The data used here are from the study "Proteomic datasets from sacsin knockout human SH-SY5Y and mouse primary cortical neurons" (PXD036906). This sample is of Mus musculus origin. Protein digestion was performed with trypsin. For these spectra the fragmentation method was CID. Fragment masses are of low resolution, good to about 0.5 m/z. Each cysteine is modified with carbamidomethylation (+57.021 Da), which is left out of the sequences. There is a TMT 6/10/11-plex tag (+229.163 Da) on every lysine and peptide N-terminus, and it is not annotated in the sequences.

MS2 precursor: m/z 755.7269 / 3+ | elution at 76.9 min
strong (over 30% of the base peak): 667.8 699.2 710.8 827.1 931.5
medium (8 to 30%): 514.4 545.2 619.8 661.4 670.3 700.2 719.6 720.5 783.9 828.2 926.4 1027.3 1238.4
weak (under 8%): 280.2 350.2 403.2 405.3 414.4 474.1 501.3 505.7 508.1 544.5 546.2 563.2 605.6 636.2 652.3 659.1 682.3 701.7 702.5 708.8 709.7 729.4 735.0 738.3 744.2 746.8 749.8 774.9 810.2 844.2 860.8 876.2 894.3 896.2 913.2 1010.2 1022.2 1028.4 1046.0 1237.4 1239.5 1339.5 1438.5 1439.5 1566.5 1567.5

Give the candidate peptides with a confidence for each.
DSLPSDSPPITVQPQANNR [0.99]

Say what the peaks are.
403.2: y3, 474.1: y4, 699.2: y6, 350.2: y6^2, 827.1: y7, 926.4: y8, 1027.3: y9, 514.4: y9^2, 1237.4: y11, 667.8: y12^2, 860.8: y16^2, 545.2: b3, 729.4: b5, 844.2: b6, 931.5: b7, 563.2: b9^2, 1238.4: b10, 1339.5: b11, 670.3: b11^2, 1438.5: b12, 719.6: b12^2, 1566.5: b13, 783.9: b13^2, 1046.0: b18^2, 913.2: b7-18, 661.4: b11-18^2, 710.8: b12-18^2, 774.9: b13-18^2, 619.8: b10^2 or y11^2, 546.2: b3 isotope, 700.2: y6 isotope, 828.2: y7 isotope, 1239.5: b10 isotope, 1439.5: b12 isotope, 1567.5: b13 isotope

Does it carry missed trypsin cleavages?
Missed sites: 0.

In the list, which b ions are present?
b3, b5, b6, b7, b9, b10, b11, b12, b13 and b18.